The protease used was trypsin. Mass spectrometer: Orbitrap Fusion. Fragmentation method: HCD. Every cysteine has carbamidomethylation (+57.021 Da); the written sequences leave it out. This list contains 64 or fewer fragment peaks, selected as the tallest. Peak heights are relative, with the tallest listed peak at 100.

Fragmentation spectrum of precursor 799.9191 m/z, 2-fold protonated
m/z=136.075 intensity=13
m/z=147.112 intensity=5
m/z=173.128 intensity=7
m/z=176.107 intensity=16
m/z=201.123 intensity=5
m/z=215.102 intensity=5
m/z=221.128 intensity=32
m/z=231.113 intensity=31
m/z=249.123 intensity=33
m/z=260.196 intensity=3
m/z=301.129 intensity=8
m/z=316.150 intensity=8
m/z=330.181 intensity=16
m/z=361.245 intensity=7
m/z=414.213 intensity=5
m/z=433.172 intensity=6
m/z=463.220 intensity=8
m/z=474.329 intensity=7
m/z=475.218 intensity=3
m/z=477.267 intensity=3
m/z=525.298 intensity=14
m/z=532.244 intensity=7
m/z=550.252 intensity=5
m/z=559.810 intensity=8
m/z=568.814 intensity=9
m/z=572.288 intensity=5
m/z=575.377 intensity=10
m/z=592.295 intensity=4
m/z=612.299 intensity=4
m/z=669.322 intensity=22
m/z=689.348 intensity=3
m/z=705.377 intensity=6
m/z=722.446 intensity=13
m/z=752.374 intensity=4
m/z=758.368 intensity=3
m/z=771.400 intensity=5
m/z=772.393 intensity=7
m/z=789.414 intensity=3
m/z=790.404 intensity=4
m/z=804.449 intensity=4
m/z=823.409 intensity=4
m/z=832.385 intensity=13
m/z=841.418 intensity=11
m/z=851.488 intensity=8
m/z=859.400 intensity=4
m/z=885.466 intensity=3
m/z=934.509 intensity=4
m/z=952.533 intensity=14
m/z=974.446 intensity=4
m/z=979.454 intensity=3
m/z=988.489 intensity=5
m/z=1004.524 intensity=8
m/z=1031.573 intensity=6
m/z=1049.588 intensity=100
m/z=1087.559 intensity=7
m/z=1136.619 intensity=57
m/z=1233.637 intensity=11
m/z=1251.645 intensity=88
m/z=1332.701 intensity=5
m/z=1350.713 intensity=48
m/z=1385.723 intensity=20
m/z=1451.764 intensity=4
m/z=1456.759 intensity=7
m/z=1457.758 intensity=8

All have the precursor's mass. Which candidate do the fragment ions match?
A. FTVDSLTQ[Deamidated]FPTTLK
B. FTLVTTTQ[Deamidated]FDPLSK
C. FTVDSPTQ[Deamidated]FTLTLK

Best fit: C
Matched b and y fragment ions: 13 for A, 4 for B and 18 for C.

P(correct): 99%
Peaks accounted for: 147.112 (y1), 173.128 (TV-CO internal), 201.123 (TV internal), 215.102 (VD internal), 221.128 (a2), 231.113 (b2-H2O), 249.123 (b2), 260.196 (y2), 316.150 (TVD internal), 330.181 (b3-H2O), 361.245 (y3), 463.220 (b4), 474.329 (y4), 475.218 (PTQ[Deamidated]F internal), 525.298 (y9²⁺), 532.244 (b5-H2O), 550.252 (b5), 559.810 (y10-H2O²⁺), 568.814 (y10²⁺), 575.377 (y5), 689.348 (PTQ[Deamidated]FTL internal), 722.446 (y6), 851.488 (y7), 952.533 (y8), 1031.573 (y9-H2O), 1049.588 (y9), 1136.619 (y10), 1233.637 (y11-H2O), 1251.645 (y11), 1332.701 (y12-H2O), 1350.713 (y12), 1451.764 (y13)